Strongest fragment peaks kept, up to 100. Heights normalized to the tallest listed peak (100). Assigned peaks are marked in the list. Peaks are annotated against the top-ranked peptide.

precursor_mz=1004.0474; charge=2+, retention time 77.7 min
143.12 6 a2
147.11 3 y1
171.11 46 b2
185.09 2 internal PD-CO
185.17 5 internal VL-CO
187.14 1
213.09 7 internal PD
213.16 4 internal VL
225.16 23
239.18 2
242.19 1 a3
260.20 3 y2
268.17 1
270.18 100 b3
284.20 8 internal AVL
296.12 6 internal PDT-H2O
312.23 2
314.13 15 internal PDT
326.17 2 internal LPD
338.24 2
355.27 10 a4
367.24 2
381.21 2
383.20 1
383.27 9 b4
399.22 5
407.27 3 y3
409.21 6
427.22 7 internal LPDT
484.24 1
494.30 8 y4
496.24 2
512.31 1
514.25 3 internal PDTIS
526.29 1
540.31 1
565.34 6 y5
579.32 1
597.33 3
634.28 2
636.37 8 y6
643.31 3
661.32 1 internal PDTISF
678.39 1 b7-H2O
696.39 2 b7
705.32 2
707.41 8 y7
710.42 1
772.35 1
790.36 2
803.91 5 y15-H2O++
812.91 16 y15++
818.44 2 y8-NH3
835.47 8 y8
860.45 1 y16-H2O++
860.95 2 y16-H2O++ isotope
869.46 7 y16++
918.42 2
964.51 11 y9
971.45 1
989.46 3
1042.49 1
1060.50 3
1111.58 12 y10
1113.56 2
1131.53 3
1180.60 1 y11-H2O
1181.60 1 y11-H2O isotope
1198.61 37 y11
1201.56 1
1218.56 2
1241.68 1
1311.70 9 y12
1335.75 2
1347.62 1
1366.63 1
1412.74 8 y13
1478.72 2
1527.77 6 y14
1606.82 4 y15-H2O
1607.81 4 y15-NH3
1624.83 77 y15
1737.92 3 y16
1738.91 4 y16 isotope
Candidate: VAVLPDTISFEQAAASFLK - 0.99
Calculated mass: 2006.0724 Da
Mass error: +3.9 ppm
Explained intensity: 84%
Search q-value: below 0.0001
Measured neutral mass: 2006.080 Da
Residues the ladder does not order: V1-A2

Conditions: The sample is from Photorhabdus laumondii. The peptides result from digestion with trypsin. Spectra from Q Exactive.